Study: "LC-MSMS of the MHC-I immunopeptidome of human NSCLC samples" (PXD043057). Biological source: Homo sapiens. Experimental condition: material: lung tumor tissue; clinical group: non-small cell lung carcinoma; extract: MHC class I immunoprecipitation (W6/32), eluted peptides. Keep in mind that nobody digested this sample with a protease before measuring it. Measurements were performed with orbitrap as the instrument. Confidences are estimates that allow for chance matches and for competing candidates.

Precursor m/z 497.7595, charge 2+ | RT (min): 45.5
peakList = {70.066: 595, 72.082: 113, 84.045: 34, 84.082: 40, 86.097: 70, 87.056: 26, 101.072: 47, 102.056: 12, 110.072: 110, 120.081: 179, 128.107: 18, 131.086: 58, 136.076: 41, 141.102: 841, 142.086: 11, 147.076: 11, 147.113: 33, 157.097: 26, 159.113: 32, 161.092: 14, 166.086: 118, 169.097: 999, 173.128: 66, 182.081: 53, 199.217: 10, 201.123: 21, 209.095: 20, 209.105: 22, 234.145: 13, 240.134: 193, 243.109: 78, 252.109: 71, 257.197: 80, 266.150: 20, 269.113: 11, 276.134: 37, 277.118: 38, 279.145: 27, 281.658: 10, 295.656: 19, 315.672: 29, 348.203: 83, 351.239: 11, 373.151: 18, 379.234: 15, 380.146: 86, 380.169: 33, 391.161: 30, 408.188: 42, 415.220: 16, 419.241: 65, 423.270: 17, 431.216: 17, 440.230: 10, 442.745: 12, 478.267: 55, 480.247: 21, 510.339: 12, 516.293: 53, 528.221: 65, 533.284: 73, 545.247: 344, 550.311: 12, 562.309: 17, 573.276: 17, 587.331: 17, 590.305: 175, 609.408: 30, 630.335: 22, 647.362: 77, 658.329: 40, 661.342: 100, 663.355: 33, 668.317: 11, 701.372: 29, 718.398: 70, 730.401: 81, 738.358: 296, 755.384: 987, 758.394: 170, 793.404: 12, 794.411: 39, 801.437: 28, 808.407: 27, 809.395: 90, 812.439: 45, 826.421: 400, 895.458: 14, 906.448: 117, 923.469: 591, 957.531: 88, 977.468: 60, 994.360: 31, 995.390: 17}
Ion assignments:
| m/z | ion |
|---|---|
| 166.086 | y1 |
| 408.188 | y3 |
| 545.247 | y4 |
| 658.329 | y5 |
| 755.384 | y6 |
| 826.421 | y7 |
| 923.469 | y8 |
| 169.097 | b2 |
| 240.134 | b3 |
| 587.331 | b6 |
| 701.372 | b7 |
| 415.220 | b8++ |
| 276.134 | y2-H2O |
| 277.118 | y2-NH3 |
| 391.161 | y3-NH3 |
| 528.221 | y4-NH3 |
| 738.358 | y6-NH3 |
| 809.395 | y7-NH3 |
| 906.448 | y8-NH3 |
| 141.102 | a2 |
| 243.109 | int NQ |
| 252.109 | int HN |
| 266.150 | int PAP |
| 348.203 | int PIH |
| 379.234 | int PAPI |
| 380.169 | int HNQ |
| 419.241 | int APIH |
| 516.293 | int PAPIH |
| 590.305 | int PIHNQ |
| 630.335 | int PAPIHN |
| 70.066 | imm P |
| 84.045 | imm Q-NH3 |
| 86.097 | imm L/I |
| 87.056 | imm N |
| 101.072 | imm Q |
| 110.072 | imm H |
| 120.081 | imm F |
Possible peptides:
- APAPIHNQF - 0.99
Precursor error: +1.2 ppm; Protein: Homocysteine-responsive endoplasmic reticulum-resident ubiquitin-like domain member 1 protein (HERPUD1, Q15011); Species: Homo sapiens; Precursor neutral mass: 993.504 Da; Order taken from the database: none